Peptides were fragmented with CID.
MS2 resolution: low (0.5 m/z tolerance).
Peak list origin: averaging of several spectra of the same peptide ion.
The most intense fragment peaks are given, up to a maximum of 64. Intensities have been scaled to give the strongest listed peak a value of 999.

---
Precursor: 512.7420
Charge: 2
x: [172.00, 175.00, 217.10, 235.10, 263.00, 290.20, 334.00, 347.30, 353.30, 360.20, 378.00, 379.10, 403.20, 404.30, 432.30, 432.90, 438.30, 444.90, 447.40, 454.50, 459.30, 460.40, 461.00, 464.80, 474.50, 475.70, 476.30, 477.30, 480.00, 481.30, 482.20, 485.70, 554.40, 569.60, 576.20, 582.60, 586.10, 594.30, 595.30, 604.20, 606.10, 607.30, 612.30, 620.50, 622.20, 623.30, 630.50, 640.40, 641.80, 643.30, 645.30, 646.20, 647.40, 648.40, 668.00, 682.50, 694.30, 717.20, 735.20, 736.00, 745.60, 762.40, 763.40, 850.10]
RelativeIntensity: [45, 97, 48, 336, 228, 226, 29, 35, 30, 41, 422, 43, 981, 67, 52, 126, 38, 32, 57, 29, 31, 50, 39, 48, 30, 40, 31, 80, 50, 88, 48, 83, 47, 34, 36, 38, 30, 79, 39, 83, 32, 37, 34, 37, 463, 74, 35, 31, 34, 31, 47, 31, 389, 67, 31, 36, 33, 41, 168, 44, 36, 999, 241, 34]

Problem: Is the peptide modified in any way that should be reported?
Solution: The answer is no.

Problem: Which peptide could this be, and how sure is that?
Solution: DFDMILDR
Match probability: 98%
Other candidates: none found

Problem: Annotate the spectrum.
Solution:
175.00 → y1
235.10 → a2
263.00 → b2
290.20 → y2
360.20 → b3-H2O
378.00 → b3
379.10 → b3 13C
403.20 → y3
404.30 → y3 13C
604.20 → b5-H2O
622.20 → b5
623.30 → b5 13C
647.40 → y5
648.40 → y5 13C
717.20 → b6-H2O
735.20 → b6
762.40 → y6
763.40 → y6 13C

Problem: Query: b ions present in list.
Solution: b2, b3, b5 and b6.

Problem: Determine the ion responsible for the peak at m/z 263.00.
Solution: m/z 263.00 is assigned as b2, that is, the first 2 residues (DF), charge 1+.